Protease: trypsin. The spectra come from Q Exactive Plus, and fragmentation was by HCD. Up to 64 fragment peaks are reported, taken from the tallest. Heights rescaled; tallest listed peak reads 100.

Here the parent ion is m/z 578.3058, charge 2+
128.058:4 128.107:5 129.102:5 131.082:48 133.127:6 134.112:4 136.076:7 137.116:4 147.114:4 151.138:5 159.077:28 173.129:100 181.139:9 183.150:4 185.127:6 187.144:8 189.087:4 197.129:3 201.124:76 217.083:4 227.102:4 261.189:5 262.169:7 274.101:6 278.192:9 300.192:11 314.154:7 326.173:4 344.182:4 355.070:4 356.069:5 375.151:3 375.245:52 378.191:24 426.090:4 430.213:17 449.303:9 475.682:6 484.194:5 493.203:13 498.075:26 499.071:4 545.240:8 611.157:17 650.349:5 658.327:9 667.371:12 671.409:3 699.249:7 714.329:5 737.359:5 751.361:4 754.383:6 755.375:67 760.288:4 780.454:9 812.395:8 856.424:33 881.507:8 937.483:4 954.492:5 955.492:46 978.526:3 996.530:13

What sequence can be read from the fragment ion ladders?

The precursor at m/z 578.3058, charge 2+, has a neutral mass of 1154.597 Da.

The y ladder begins at 19.018 (water plus a proton) and is read from the C-terminus:
y1 185.127: +166.109 = R(+10.01)
y3 430.213: +245.086 = a gap that fits M + N (order open)
y4 545.240: +115.027 = D
y5 658.327: +113.087 = L/I
y6 755.375: +97.048 = P
y7 856.424: +101.049 = T
y8 955.492: +99.068 = V
Spacing between the final y ion and MH+: 200.11 = a gap that fits L/I + S, or T + V (order open)

b ladder, starting at 1.007 for a proton, read from the N-terminus:
b2 201.124: +200.117 = a gap that fits L/I + S, or T + V (order open)
b3 300.192: +99.068 = V

So far the sequence reads <200.117>VTPLD<245.086>R(+10.01), with masses in place of the unread parts. Mass does not tell L from I, so L stands for either.

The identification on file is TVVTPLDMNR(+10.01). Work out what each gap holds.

200.117: TV, 200.116 by calculation
245.086: MN, 245.083 by calculation
Total: 1154.599 Da calculated, 1154.597 Da from the precursor.

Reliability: 0.99
What each peak is: a2 = 173.129; b2 = 201.124; y6 = 755.375; y8 = 955.492; y7 = 856.424; y6(2+) = 378.191; y3 = 430.213; b3 = 300.192; y5 = 658.327; y4 = 545.240; y1 = 185.127; y6-H2O = 737.359; internal PLD = 326.173; y8-H2O = 937.483